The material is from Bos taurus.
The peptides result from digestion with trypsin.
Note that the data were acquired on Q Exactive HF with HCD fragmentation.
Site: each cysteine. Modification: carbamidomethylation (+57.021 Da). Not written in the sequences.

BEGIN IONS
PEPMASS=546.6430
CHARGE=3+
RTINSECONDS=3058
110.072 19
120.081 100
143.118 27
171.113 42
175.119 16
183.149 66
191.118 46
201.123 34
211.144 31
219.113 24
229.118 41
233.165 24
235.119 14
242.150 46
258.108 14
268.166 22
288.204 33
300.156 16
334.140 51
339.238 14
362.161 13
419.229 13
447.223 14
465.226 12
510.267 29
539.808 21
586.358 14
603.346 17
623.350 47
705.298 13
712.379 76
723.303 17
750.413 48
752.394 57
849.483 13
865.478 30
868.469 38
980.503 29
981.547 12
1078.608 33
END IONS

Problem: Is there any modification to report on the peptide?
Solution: No, there is none to report.

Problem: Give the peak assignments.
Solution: immonium H 110.072; immonium F 120.081; a(2) 191.118; b(2) 219.113; int(PIG) 268.166; int(ADL) 300.156; b(3) 334.140; a(4) 419.229; b(4) 447.223; int(VPHM) 465.226; y(10)^2 539.808; y(6) 712.379; y(8) 868.469; y(9) 981.547; y(10) 1078.608

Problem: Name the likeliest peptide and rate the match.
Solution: FADLIPIGVPHMVTK, probability 99%
Probably mixed in: GLAVFISDIR/2 at m/z 545.82, with b(2) 171.113; y(1) 175.119; b(3) 242.150; y(2) 288.204; y(5) 603.346; y(6) 750.413; y(7) 849.483